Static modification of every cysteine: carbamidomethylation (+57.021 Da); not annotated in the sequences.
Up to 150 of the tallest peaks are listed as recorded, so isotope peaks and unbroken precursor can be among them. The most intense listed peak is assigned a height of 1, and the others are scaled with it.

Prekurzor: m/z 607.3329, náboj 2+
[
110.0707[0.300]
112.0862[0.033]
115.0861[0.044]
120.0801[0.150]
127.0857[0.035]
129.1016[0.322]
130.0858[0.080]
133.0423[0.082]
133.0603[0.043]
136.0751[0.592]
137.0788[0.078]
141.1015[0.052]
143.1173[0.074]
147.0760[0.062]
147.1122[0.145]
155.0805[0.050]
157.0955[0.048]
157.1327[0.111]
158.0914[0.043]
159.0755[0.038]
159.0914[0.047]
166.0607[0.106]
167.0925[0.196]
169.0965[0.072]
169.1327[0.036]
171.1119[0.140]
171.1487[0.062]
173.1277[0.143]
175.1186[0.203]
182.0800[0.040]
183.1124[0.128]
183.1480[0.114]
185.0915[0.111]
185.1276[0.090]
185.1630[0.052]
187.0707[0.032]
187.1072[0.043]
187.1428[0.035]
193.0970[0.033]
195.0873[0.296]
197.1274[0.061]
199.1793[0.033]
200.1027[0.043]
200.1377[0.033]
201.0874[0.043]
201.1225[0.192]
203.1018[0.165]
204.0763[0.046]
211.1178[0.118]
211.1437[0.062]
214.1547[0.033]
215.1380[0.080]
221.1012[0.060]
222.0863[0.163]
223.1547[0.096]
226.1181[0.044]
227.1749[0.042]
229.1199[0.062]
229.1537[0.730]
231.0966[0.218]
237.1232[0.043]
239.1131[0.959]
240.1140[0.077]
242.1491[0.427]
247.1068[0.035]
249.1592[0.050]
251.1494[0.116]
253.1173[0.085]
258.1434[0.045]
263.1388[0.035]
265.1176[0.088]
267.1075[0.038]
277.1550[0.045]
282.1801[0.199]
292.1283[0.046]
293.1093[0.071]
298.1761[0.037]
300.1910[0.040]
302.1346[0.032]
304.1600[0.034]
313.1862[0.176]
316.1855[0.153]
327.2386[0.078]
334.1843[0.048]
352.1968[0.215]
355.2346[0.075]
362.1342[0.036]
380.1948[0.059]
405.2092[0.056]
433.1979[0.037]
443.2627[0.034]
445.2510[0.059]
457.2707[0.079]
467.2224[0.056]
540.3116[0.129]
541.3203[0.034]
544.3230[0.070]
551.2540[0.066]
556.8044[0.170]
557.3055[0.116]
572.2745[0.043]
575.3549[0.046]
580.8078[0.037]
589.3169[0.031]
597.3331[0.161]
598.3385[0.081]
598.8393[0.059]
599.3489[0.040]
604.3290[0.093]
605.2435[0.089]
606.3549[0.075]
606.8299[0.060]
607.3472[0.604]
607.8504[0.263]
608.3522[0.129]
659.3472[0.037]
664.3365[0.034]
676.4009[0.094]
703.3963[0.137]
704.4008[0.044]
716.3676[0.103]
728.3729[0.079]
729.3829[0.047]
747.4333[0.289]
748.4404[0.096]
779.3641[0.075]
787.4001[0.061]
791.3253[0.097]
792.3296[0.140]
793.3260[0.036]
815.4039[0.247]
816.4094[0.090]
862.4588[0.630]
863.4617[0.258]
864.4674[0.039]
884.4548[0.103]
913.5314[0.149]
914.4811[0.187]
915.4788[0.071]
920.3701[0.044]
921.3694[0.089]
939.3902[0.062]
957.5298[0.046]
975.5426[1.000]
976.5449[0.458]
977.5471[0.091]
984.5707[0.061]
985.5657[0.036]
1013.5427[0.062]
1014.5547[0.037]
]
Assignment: THLDATTVLSR - 0.99
Elemental formula: C51H88N16O18; Precursor mass error: +4.1 ppm; Intensity explained: 32%; Bond coverage: 7 of 10; Specificity: one end was not made by the enzyme; Order not shown by the fragments: T7-S10
Fragment matches: y1 at 175.1186; y5 at 575.3549; y6 at 676.4009; y7 at 747.4333; y8 at 862.4588; y9 at 975.5426; y10(2+) at 556.8044; b2 at 239.1131; b3 at 352.1968; b4 at 467.2224; y1-17 at 158.0914; y4-17 at 457.2707; y9-18 at 957.5298; b2-18 at 221.1012; b3-18 at 334.1843; a2 at 211.1178; int. VLS-18 at 282.1801; int. VLS at 300.1910; imm H at 110.0707; imm R-17 at 112.0862; b2 13C at 240.1140; y10(2+) 13C at 557.3055; y7 13C at 748.4404; y8 13C at 863.4617; y8 13C2 at 864.4674; y9 13C at 976.5449; y9 13C2 at 977.5471

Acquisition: The study tests how 312 therapeutic compounds affect the metaproteomes of six ex vivo cultured human gut microbiota, looking at functional redundancy and antimicrobial resistance proteins. This deposit holds two label-free runs from the drug-screen plates. Sample conditions: organism: human gut metagenome; material: feces (ex vivo cultured gut microbiota). Enzymatic digestion was performed using trypsin. Fragmentation by HCD; spectra measured on Orbitrap Exploris 480.